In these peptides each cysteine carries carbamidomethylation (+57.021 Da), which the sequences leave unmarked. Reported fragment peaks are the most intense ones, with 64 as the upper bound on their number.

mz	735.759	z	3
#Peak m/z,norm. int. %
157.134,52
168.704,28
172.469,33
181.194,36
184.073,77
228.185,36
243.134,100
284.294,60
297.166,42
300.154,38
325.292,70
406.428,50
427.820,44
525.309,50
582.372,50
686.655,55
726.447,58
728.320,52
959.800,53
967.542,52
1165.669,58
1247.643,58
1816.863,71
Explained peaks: 525.309 [y4]; 967.542 [y8]; 1165.669 [y10 +VV]; 157.134 [a2]
Likeliest peptide: ALADLVASISVVVNSQIHIQK [low, 60%]
Precursor neutral mass: 2204.255 Da

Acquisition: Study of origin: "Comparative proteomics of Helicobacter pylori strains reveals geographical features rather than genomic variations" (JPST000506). The sample: organism: Helicobacter pylori. Peptides were generated by digestion with trypsin.